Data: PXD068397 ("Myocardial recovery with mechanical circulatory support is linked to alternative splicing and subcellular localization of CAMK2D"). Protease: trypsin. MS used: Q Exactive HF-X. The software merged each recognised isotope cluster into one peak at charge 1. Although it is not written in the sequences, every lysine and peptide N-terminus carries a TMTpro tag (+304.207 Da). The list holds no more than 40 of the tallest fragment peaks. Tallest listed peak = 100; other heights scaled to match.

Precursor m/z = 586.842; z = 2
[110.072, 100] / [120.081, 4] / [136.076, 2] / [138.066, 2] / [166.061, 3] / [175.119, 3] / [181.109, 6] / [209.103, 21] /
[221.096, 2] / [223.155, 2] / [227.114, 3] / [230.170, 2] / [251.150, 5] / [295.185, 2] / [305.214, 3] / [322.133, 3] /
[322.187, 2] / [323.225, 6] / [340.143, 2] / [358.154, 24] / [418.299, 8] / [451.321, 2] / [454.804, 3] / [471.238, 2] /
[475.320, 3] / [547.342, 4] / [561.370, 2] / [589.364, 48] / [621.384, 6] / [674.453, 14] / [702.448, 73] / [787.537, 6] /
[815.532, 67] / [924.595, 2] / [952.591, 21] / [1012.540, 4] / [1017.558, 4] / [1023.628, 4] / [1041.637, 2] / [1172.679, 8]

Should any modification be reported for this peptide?
None.

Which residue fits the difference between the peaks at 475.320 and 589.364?
They sit 114.044 apart, and that matches asparagine (N) (residue mass 114.043).

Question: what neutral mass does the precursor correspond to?
Taking the proton mass 1.00728 off the m/z and then multiplying by 2 gives 1171.669 Da.

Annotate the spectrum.
- 221.10: y2 +AM
- 358.15: y3 +H
- 471.24: y4 +I
- 418.30: b1 +L
- 475.32: b2 +G
- 589.36: b3 +N
- 702.45: b4 +I
- 815.53: b5 +I
- 952.59: b6 +H
- 1023.63: b7 +A
- 340.14: y3-18
- 561.37: a3
- 674.45: a4
- 787.54: a5
- 924.60: a6
- 1172.68: prec
- 181.11: int HA-28
- 209.10: int HA
- 223.16: int IH-28
- 251.15: int IH
- 322.19: int IHA
- 110.07: imm(H)
- 305.21: whole tag

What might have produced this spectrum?
LGNIIHAM
Estimated confidence: near certain

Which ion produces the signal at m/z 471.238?
m/z 471.238 corresponds to y4, i.e. the last 4 residues (IHAM), charge 1+.

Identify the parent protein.
Carnitine O-palmitoyltransferase 1, muscle isoform (CPT1B, Q92523), residues 274 to 281.

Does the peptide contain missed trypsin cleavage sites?
Missed sites: 0.